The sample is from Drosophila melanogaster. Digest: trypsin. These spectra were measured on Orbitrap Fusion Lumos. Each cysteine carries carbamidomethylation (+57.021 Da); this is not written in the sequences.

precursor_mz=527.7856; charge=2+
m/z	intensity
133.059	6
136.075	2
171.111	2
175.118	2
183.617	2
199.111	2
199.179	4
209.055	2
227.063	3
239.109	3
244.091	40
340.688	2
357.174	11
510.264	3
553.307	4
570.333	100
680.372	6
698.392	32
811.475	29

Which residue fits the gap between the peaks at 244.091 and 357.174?
That is a gap of 113.083, so it matches leucine or isoleucine (L/I) (residue mass 113.084).

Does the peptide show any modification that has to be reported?
No, nothing to report.

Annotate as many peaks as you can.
[(175.118, "y1 +R"), (570.333, "y5"), (698.392, "y6 +Q"), (811.475, "y7 +L"), (244.091, "b2 +DQ"), (357.174, "b3 +L"), (553.307, "y5-NH3"), (227.063, "b2-NH3")]

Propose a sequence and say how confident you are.
DQLQPLANR
ID confidence: high

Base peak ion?
The ion observed at m/z 570.333 is y5. It represents the last 5 residues (PLANR), charge 1+.

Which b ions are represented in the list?
b2 and b3.

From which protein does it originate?
Galactosylgalactosylxylosylprotein 3-beta-glucuronosyltransferase I (GlcAT-I, O97422), residues 263 to 271.

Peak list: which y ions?
y1, y5, y6 and y7.